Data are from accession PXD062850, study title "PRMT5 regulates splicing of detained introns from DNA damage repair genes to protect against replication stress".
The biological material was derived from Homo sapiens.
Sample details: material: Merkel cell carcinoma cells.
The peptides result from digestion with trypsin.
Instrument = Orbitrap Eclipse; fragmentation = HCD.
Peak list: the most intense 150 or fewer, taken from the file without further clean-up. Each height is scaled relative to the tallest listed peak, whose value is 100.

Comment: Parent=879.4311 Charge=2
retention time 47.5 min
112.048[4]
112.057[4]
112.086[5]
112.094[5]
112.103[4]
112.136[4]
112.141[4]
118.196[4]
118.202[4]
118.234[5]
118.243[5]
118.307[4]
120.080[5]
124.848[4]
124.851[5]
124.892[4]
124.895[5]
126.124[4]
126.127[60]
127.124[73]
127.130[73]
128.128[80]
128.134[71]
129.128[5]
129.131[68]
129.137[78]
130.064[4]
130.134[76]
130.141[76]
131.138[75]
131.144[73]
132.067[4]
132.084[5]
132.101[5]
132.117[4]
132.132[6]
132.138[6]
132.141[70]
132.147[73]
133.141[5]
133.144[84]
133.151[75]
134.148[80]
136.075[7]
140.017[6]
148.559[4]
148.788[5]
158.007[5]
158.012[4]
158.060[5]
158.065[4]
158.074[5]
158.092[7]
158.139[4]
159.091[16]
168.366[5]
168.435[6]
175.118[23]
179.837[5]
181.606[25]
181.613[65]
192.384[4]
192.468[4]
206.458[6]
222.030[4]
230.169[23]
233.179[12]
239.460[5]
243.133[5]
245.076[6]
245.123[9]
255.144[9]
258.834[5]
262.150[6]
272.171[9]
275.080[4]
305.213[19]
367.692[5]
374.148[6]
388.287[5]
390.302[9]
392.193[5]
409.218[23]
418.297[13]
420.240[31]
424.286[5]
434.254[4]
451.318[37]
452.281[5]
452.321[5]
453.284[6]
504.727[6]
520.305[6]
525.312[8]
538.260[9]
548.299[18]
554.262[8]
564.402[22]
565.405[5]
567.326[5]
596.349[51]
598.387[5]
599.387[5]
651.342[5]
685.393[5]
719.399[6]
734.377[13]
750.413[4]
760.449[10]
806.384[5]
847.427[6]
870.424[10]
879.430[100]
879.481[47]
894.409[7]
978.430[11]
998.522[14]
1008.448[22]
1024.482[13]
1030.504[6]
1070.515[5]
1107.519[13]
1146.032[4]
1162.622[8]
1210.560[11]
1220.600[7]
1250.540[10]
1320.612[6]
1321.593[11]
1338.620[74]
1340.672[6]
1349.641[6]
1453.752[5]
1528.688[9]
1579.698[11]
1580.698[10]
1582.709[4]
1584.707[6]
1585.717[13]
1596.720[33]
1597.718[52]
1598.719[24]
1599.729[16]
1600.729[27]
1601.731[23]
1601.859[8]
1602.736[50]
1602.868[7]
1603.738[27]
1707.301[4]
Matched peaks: y(1)+ (175.118); y(2)+ (262.150); y(3)+ (409.218); y(4)+ (538.260); y(5)+ (651.342); y(6)+ (750.413); y(8)+ (1024.482); y(9)+ (1210.560); y(10)+ (1338.620); b(1)+ (420.240); b(2)+ (548.299); b(3)+ (734.377); b(4)+ (894.409); b(5)+ (1008.448); b(6)+ (1107.519); b(7)+ (1220.600); b(8)+ (1349.641); y(1)-NH3+ (158.092); y(2)-NH3+ (245.123); y(3)-NH3+ (392.193); y(7)-NH3+ (847.427); y(10)-H2O+ (1320.612); y(10)-NH3+ (1321.593); a(2)+ (520.305); precursor-H2O++ (870.424); precursor++ (879.430); internal-C[Carbamidomethyl]NV (374.148); R-NH3 immonium (112.086); F immonium (120.080); W immonium (159.091); cleaved tag (305.213); tag reporter (126.124); tag reporter (126.127); tag reporter (127.124); tag reporter (127.130); tag reporter (128.128); tag reporter (128.134); tag reporter (129.128); tag reporter (129.131); tag reporter (129.137); tag reporter (130.134); tag reporter (130.141); tag reporter (131.138); tag reporter (131.144); tag reporter (132.138); tag reporter (132.141); tag reporter (132.147); tag reporter (133.141); tag reporter (133.144); tag reporter (133.151); tag reporter (134.148)
Proposed peptide: [TMTpro]-DQWC[Carbamidomethyl]NVLEFSR (99%)
Precursor mass error: -2.9 ppm; Share of listed intensity explained: 63%; Bond coverage: 10 of 10; Species: Homo sapiens; Neutral mass: 1756.848 Da; Order not shown by the fragments: none